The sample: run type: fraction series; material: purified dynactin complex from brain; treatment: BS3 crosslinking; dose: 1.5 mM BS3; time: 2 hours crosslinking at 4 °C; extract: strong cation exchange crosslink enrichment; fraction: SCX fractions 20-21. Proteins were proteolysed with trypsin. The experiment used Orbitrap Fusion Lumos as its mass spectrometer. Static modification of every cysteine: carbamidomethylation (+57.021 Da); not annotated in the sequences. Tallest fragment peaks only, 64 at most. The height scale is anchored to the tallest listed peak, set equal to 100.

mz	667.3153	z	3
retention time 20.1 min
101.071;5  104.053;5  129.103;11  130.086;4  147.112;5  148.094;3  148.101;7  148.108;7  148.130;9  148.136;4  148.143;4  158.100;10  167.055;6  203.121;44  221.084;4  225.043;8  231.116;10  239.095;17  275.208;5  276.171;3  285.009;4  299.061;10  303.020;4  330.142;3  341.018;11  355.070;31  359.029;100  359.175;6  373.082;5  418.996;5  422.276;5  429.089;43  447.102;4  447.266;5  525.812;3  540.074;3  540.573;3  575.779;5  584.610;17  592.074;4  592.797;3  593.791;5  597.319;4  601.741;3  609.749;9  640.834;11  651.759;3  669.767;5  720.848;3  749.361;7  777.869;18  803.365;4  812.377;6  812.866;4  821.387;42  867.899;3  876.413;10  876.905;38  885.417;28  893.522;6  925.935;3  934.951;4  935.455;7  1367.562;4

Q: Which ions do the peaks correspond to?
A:
147.112  y1
275.208  y2
422.276  y3
893.522  y7
447.266  y7++
597.319  y10++
640.834  y11++
720.848  y12++
749.361  y13++
777.869  y14++
821.387  y15++
885.417  y16++
934.951  y17++
231.116  b2
359.175  b3
129.103  y1-H2O
130.086  y1-NH3
812.377  y15-H2O++
812.866  y15-NH3++
876.413  y16-H2O++
876.905  y16-NH3++
203.121  a2
276.171  int(FK)
330.142  int(QSGG)
101.071  Imm-Q
104.053  Imm-M
935.455  y17++ isotope

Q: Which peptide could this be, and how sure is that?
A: MVQSGGCSANDSREVFKK - 99%